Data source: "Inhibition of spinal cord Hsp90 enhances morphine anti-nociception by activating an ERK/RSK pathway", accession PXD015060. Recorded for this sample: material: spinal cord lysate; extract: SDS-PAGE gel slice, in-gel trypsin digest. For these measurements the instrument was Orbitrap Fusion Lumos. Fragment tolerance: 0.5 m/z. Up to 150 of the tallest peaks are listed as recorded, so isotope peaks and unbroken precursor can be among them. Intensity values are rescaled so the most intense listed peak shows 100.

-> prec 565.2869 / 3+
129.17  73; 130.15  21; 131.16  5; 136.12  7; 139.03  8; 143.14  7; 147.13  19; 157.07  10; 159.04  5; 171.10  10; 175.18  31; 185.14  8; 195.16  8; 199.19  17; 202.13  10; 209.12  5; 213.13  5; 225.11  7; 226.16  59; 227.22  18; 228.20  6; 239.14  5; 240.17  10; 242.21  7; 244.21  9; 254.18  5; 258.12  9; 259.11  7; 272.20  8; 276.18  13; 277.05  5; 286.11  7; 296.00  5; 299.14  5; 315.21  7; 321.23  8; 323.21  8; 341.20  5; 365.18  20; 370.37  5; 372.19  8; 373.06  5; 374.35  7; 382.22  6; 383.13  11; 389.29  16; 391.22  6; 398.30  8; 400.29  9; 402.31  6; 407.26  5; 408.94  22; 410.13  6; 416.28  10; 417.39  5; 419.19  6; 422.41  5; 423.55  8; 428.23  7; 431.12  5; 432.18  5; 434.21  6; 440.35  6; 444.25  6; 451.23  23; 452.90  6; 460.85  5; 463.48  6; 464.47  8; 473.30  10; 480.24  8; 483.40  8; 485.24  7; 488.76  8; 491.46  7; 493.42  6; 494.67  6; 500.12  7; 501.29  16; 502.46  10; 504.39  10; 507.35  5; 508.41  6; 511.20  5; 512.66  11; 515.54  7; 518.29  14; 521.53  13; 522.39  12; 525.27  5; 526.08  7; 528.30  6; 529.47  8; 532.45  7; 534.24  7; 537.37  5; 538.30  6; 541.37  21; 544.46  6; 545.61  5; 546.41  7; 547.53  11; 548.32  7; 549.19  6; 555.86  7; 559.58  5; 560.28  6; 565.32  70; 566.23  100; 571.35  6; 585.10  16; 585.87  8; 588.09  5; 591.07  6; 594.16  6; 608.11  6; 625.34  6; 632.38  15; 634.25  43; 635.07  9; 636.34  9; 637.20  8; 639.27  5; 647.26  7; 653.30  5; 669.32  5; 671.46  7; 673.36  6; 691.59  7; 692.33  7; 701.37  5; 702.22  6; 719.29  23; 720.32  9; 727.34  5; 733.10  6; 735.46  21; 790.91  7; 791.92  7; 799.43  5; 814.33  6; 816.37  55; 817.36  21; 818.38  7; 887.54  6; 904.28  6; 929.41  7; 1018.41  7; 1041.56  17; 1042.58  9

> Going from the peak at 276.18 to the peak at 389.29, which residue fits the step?
The residue matching the gap of 113.11 is leucine or isoleucine (L/I), residue mass 113.08.

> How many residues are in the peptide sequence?
Peptide length = 15 residues.

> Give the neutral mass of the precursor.
Computed: 1692.839 Da. Method: (m/z − 1.00728) × 3.

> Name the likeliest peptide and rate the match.
(-17.03)-QDSNPKPKPSNEITR
Match probability: 0.99
Close rivals: none close

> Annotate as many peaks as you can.
175.18 = y1; 276.18 = y2; 389.29 = y3; 518.29 = y4; 632.38 = y5; 719.29 = y6; 816.37 = y7; 408.94 = y7++; 1041.56 = y9; 521.53 = y9++; 634.25 = y11++; 791.92 = y14++; 428.23 = b4; 525.27 = b5; 258.12 = y2-H2O; 799.43 = y7-NH3; 209.12 = b2-H2O; 286.11 = a3; 720.32 = y6 13C; 817.36 = y7 13C; 1042.58 = y9 13C

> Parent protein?
Cordon-bleu protein-like 1 (Cobll1, Q3UMF0), residues 792 to 806.

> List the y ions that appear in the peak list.
y1, y2, y3, y4, y5, y6, y7, y9, y11 and y14.

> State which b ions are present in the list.
b4 and b5.

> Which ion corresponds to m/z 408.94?
m/z 408.94 is identified as y7++, representing the last 7 residues (PSNEITR), charge 2+.